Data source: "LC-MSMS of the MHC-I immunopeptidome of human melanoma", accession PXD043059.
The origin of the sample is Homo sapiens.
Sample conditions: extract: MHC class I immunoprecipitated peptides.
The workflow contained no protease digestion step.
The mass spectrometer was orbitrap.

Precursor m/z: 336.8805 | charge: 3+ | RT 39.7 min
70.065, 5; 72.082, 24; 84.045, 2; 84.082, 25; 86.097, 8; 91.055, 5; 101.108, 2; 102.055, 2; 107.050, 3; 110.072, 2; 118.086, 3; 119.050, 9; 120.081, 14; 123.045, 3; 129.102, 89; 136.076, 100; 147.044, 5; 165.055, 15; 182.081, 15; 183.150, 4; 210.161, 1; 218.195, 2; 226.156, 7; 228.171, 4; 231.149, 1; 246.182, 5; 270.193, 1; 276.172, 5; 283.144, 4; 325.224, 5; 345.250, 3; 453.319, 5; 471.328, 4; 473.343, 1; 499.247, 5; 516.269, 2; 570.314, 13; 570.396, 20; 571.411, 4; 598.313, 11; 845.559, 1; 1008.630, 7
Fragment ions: 118.086 -> y1; 246.182 -> y2; 345.250 -> y3; 473.343 -> y4; 570.396 -> y5; 845.559 -> y7; 228.171 -> y2-H2O; 283.144 -> a2; 1008.630 -> p; 226.156 -> internal KP; 276.172 -> internal FK; 325.224 -> internal PKV; 453.319 -> internal KPKV; 70.065 -> immonium P; 72.082 -> immonium V; 84.082 -> immonium K-NH3; 101.108 -> immonium K; 120.081 -> immonium F; 136.076 -> immonium Y
Proposed peptides: {"YFKPKVKV": 0.99}
Elemental formula: C51H81N11O10 | Calculated mass: 1007.6168 Da | Precursor error: +2.9 ppm | Intensity explained: 54% | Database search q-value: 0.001 | Source protein: T-cell immunomodulatory protein (ITFG1, Q8TB96) | Organism: Homo sapiens | Precursor neutral mass: 1007.620 Da